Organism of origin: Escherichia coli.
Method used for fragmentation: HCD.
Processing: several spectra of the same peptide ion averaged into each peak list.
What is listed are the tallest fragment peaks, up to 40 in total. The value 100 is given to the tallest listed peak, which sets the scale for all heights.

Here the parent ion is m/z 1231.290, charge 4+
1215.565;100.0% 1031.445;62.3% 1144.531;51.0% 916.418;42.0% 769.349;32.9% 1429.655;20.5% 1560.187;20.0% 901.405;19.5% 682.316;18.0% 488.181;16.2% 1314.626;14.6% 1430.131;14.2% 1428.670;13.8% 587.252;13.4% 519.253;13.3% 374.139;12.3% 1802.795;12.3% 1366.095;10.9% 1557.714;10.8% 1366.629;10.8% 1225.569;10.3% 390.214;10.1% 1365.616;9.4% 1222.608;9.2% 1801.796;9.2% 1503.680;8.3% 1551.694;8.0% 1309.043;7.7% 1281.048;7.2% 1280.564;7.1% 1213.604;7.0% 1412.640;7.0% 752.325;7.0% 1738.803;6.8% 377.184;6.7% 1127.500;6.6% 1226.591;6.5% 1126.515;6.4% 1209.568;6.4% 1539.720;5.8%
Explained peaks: 374.139 int PM[Oxidation]E; 377.184 b3; 390.214 y3; 519.253 y4; 682.316 y5; 752.325 b6-H2O; 769.349 y6; 916.418 y7; 1031.445 y8; 1126.515 y9-H2O; 1127.500 y9-NH3; 1144.531 y9; 1215.565 y10; 1280.564 b22 2+; 1281.048 b22 2+ isotope; 1314.626 y11; 1365.616 b24 2+; 1412.640 y12-NH3; 1429.655 y12; 1551.694 b27-H2O 2+; 1738.803 y15-CH4SO; 1802.795 y15
Proposed sequence: FQTTEYPTYKHDTSDYGFSYGAGLQFN[Deamidated]PM[Oxidation]EN[Deamidated]VALDFSYEQSR (prob. 70%); else FQTTEYPTYKHDTSDYGFSYGAGLQ[Deamidated]FN[Deamidated]PM[Oxidation]ENVALDFSYEQSR (prob. 15%)
The site of the modification is ambiguous.
Protein's organism: Escherichia coli